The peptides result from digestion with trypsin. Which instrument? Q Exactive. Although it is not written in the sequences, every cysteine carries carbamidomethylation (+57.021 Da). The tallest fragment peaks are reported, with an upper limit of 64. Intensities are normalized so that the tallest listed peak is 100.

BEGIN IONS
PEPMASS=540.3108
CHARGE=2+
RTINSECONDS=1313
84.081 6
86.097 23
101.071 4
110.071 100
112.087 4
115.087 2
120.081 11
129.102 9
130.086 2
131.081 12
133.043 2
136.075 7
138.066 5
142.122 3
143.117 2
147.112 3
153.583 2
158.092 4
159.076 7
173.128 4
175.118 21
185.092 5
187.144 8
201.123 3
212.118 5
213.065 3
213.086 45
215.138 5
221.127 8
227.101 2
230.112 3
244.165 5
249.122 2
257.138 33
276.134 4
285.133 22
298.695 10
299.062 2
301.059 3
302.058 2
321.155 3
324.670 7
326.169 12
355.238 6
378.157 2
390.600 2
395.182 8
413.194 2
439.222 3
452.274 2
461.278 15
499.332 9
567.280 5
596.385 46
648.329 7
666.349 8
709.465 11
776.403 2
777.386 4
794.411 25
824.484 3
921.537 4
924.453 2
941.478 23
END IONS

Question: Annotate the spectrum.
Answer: y1 +R 175.12, y4 +PVK 499.33, y5 +P 596.39, y5²⁺ 298.70, y6 +L 709.47, y6²⁺ 355.24, y7 +D 824.48, y8 +P 921.54, y8²⁺ 461.28, b2 +SA 159.08, y1-NH3 158.09, y8-H2O²⁺ 452.27, a2 131.08, internal-PDL 326.17, immonium K-NH3 84.08, immonium L/I 86.10, immonium R-NH3 112.09

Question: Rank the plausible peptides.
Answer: SAPDLPPVKR
Match probability: 0.99
Probably mixed in: HFQVQTYR, 2+, precursor 539.77. Ions: b2 285.13, b3 413.19, y5 666.35, y6 794.41, y7 941.48